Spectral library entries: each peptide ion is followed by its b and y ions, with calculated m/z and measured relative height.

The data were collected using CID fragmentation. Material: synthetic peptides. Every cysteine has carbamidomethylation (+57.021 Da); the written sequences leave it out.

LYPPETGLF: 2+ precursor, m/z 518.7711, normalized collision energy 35
MZ: 166.086, rel: 77, id: y1
MZ: 277.155, rel: 10, id: b2
MZ: 279.170, rel: 5, id: y2
MZ: 336.192, rel: 6, id: y3
MZ: 374.207, rel: 5, id: b3
MZ: 437.239, rel: 36, id: y4
MZ: 471.260, rel: 4, id: b4
MZ: 566.282, rel: 1, id: y5
MZ: 600.303, rel: 13, id: b5
MZ: 663.335, rel: 4, id: y6
MZ: 701.350, rel: 6, id: b6
MZ: 758.372, rel: 6, id: b7
MZ: 760.388, rel: 9, id: y7
MZ: 871.456, rel: 100, id: b8

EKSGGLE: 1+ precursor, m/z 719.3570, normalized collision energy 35
MZ: 258.145, rel: 31, id: b2
MZ: 261.145, rel: 12, id: y2
MZ: 318.166, rel: 6, id: y3
MZ: 345.177, rel: 31, id: b3
MZ: 375.187, rel: 16, id: y4
MZ: 402.198, rel: 16, id: b4
MZ: 459.220, rel: 19, id: b5
MZ: 462.219, rel: 78, id: y5
MZ: 572.304, rel: 100, id: b6
MZ: 590.314, rel: 72, id: y6

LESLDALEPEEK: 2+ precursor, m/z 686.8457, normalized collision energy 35
MZ: 243.134, rel: 10, id: b2
MZ: 276.155, rel: 3, id: y2
MZ: 330.166, rel: 5, id: b3
MZ: 443.250, rel: 3, id: b4
MZ: 502.251, rel: 100, id: y4
MZ: 558.277, rel: 11, id: b5
MZ: 565.782, rel: 3, id: y10²⁺
MZ: 629.314, rel: 11, id: b6
MZ: 630.304, rel: 5, id: y11²⁺
MZ: 631.293, rel: 51, id: y5
MZ: 742.398, rel: 20, id: b7
MZ: 744.377, rel: 29, id: y6
MZ: 815.415, rel: 23, id: y7
MZ: 871.441, rel: 41, id: b8
MZ: 930.441, rel: 36, id: y8
MZ: 1043.526, rel: 7, id: y9
MZ: 1097.536, rel: 3, id: b10
MZ: 1130.558, rel: 45, id: y10
MZ: 1226.579, rel: 4, id: b11

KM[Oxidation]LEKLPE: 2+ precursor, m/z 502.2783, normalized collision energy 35
MZ: 243.650, rel: 2, id: y4²⁺
MZ: 245.113, rel: 100, id: y2
MZ: 276.138, rel: 3, id: b2
MZ: 358.197, rel: 13, id: y3
MZ: 380.225, rel: 3, id: b6²⁺
MZ: 389.222, rel: 2, id: b3
MZ: 428.752, rel: 22, id: b7²⁺
MZ: 438.231, rel: 11, id: y7²⁺
MZ: 486.292, rel: 5, id: y4
MZ: 518.264, rel: 6, id: b4
MZ: 615.335, rel: 5, id: y5
MZ: 646.359, rel: 13, id: b5
MZ: 728.419, rel: 13, id: y6
MZ: 759.443, rel: 64, id: b6
MZ: 875.454, rel: 29, id: y7

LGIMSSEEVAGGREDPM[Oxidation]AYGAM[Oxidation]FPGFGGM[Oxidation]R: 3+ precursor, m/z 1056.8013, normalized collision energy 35
MZ: 415.237, rel: 2, id: b4
MZ: 436.197, rel: 9, id: y4
MZ: 442.708, rel: 2, id: y8²⁺
MZ: 502.269, rel: 2, id: b5
MZ: 516.226, rel: 3, id: y9²⁺
MZ: 551.744, rel: 3, id: y10²⁺
MZ: 580.255, rel: 4, id: y11²⁺
MZ: 583.266, rel: 5, id: y5
MZ: 589.301, rel: 2, id: b6
MZ: 640.287, rel: 8, id: y6
MZ: 644.322, rel: 2, id: b13²⁺
MZ: 661.786, rel: 5, id: y12²⁺
MZ: 697.305, rel: 7, id: y13²⁺
MZ: 708.843, rel: 1, id: b14²⁺
MZ: 718.344, rel: 3, id: b7
MZ: 737.340, rel: 86, id: y7
MZ: 766.357, rel: 12, id: b15²⁺
MZ: 770.823, rel: 3, id: y14²⁺
MZ: 814.883, rel: 8, id: b16²⁺
MZ: 819.349, rel: 100, id: y15²⁺
MZ: 847.387, rel: 12, id: b8
MZ: 876.863, rel: 8, id: y16²⁺
MZ: 884.408, rel: 46, id: y8
MZ: 888.401, rel: 14, id: b17²⁺
MZ: 923.919, rel: 14, id: b18²⁺
MZ: 941.384, rel: 11, id: y17²⁺
MZ: 946.455, rel: 23, id: b9
MZ: 1005.451, rel: 48, id: b19²⁺
MZ: 1017.492, rel: 32, id: b10
MZ: 1019.434, rel: 23, id: y18²⁺
MZ: 1031.444, rel: 36, id: y9
MZ: 1033.962, rel: 23, id: b20²⁺
MZ: 1047.945, rel: 11, id: y19²⁺
MZ: 1069.480, rel: 5, id: b21²⁺
MZ: 1074.514, rel: 8, id: b11
MZ: 1076.456, rel: 62, id: y20²⁺
MZ: 1102.481, rel: 17, id: y10
MZ: 1111.974, rel: 88, id: y21²⁺
MZ: 1131.535, rel: 3, id: b12
MZ: 1142.998, rel: 43, id: b22²⁺
MZ: 1159.502, rel: 74, id: y11
MZ: 1161.509, rel: 51, id: y22²⁺
MZ: 1216.532, rel: 72, id: b23²⁺
MZ: 1226.030, rel: 33, id: y23²⁺
MZ: 1265.058, rel: 6, id: b24²⁺
MZ: 1287.636, rel: 11, id: b13
MZ: 1290.551, rel: 29, id: y24²⁺
MZ: 1293.569, rel: 7, id: b25²⁺
MZ: 1322.566, rel: 27, id: y12
MZ: 1334.067, rel: 41, id: y25²⁺
MZ: 1367.103, rel: 4, id: b26²⁺
MZ: 1377.583, rel: 56, id: y26²⁺
MZ: 1393.603, rel: 9, id: y13
MZ: 1395.614, rel: 7, id: b27²⁺
MZ: 1416.679, rel: 14, id: b14
MZ: 1424.125, rel: 2, id: b28²⁺
MZ: 1443.104, rel: 28, id: y27²⁺
MZ: 1497.642, rel: 6, id: b29²⁺
MZ: 1499.646, rel: 3, id: y28²⁺
MZ: 1531.706, rel: 54, id: b15
MZ: 1637.691, rel: 17, id: y15
MZ: 1775.794, rel: 2, id: b17
MZ: 1846.831, rel: 4, id: b18

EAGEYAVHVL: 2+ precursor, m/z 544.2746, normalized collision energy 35
MZ: 201.087, rel: 4, id: b2
MZ: 231.170, rel: 8, id: y2
MZ: 351.203, rel: 4, id: y6²⁺
MZ: 368.229, rel: 100, id: y3
MZ: 387.151, rel: 7, id: b4
MZ: 415.724, rel: 2, id: y7²⁺
MZ: 429.193, rel: 2, id: b8²⁺
MZ: 444.235, rel: 9, id: y8²⁺
MZ: 467.298, rel: 79, id: y4
MZ: 478.727, rel: 18, id: b9²⁺
MZ: 479.753, rel: 2, id: y9²⁺
MZ: 538.335, rel: 34, id: y5
MZ: 621.251, rel: 6, id: b6
MZ: 701.398, rel: 94, id: y6
MZ: 720.320, rel: 10, id: b7
MZ: 830.441, rel: 3, id: y7
MZ: 857.379, rel: 5, id: b8
MZ: 887.462, rel: 17, id: y8
MZ: 956.447, rel: 3, id: b9